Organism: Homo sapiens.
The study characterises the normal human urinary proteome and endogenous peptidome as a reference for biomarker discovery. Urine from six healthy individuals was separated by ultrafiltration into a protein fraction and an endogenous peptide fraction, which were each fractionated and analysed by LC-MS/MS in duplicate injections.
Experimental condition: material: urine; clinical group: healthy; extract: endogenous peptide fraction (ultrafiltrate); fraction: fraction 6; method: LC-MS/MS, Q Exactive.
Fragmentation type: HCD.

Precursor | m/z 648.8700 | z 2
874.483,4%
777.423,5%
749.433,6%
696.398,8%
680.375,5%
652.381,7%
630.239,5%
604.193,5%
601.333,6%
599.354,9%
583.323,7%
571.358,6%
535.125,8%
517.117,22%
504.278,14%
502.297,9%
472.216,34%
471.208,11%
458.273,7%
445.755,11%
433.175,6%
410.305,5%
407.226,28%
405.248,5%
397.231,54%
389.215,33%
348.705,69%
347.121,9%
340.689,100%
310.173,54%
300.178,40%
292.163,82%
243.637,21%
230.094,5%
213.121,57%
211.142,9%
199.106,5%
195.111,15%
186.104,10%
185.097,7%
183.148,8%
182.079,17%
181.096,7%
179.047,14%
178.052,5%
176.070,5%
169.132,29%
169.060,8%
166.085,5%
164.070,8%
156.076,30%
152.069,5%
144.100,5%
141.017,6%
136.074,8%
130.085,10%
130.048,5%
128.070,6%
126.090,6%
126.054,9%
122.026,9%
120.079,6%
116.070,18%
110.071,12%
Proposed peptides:
  PPLPPPPPPPPPP, probability 0.65
  PPPLPPPPPPPPP, probability 0.20
Another sequence also explains some of the peaks.
Neutral mass: 1295.725 Da
Fragment annotation under the best match: 116.070 y1, 195.111 b2, 213.121 y2, 292.163 y3-18, 310.173 y3, 389.215 y4-18, 405.248 b4, 407.226 y4, 502.297 b5, 504.278 y5, 571.358 a6, 583.323 int PPPPPP, 599.354 b6, 601.333 y6, 696.398 b7